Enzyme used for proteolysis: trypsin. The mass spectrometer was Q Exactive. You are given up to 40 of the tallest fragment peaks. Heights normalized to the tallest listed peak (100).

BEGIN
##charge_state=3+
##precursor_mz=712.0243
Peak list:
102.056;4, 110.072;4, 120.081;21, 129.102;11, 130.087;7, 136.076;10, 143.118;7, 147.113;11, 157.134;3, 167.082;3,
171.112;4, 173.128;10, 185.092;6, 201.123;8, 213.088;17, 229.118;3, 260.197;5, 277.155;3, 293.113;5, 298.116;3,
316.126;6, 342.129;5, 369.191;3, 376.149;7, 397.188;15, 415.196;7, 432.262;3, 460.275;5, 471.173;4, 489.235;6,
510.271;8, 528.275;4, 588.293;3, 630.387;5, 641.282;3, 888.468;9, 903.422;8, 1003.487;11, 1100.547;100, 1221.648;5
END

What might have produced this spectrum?
* EWVLYETIPDEEGIEALK, 99%

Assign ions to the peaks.
147.113 y1, 260.197 y2, 460.275 y4, 630.387 y6, 888.468 y8, 1003.487 y9, 1100.547 y10, 316.126 b2, 415.196 b3, 528.275 b4, 129.102 y1-H2O, 130.087 y1-NH3, 298.116 b2-H2O, 397.188 b3-H2O, 510.271 b4-H2O, 903.422 b7-H2O, 102.056 a1, 143.118 int(GI-CO), 171.112 int(GI), 185.092 int(PD-CO), 213.088 int(PD), 277.155 int(LY), 293.113 int(YE), 342.129 int(PDE), 471.173 int(PDEE), 136.076 imm(Y)

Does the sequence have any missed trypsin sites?
None present.

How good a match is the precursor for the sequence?
The mass error is -0.3 ppm, as the calculated m/z is 712.0245.

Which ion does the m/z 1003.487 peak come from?
Peak m/z 1003.487 -> y9: the last 9 residues (DEEGIEALK), charge 1+.